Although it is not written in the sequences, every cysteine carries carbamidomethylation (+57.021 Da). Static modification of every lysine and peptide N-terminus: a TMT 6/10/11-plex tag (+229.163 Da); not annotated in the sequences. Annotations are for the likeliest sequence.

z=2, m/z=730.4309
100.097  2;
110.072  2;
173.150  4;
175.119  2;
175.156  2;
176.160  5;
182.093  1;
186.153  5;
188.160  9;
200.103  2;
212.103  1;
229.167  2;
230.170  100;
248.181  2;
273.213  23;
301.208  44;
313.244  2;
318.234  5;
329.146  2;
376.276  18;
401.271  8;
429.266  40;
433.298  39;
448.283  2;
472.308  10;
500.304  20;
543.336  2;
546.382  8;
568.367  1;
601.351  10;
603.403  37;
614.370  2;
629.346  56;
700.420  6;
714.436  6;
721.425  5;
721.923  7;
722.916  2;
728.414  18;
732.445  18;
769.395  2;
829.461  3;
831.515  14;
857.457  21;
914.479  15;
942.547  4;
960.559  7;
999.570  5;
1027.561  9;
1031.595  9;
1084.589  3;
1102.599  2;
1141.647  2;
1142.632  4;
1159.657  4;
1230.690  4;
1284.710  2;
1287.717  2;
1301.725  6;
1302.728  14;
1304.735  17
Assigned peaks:
y1: 376.276
y2: 433.298
y3: 546.382
y4: 603.403
y5: 732.445
y6: 831.515
y7: 960.559
y8: 1031.595
y9: 1159.657
b1: 301.208
b2: 429.266
b3: 500.304
b4: 629.346
b5: 728.414
b6: 857.457
b7: 914.479
b8: 1027.561
b9: 1084.589
y5-H2O: 714.436
y7-H2O: 942.547
y9-H2O: 1141.647
y9-NH3: 1142.632
a1: 273.213
a2: 401.271
a3: 472.308
a4: 601.351
a5: 700.420
a6: 829.461
a8: 999.570
precursor-H2O++: 721.425
precursor-NH3++: 721.923
int QA: 200.103
int QAE: 329.146
tag ion: 230.170
Interpretation: AQAEVEGLGK (very high, 99%)
Calculated monoisotopic mass: 1458.8448 Da; Share of listed intensity explained: 85%; Cleavages seen: 9 of 9; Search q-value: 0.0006; Protein: Plectin (Plec, Q9QXS1); Location: 1174-1183; Species: Mus musculus

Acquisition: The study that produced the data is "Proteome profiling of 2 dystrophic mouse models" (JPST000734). In terms of species, the sample is from Mus musculus. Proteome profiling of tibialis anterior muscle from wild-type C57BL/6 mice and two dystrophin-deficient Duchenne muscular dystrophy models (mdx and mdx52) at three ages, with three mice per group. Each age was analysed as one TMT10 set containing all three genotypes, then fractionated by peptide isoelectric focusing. Muscle cryosections lysed in SDS, filter-aided digestion with trypsin, TMT10plex labelling, IPG-IEF pH 3.7-4.9 peptide fractionation; nanoLC C18 with DMSO/formic acid gradient, Q Exactive data-dependent top-5 HCD. Sample conditions: strain: C57BL/6 background; material: tibialis anterior muscle; health: mixed: healthy and Duchenne muscular dystrophy models; time: 16 weeks of age; multiplexed genotypes: wild type, mdx, mdx52 (3 mice each); fraction: IEF fraction 53. Proteolytic enzyme: trypsin. Setup: Q Exactive, HCD.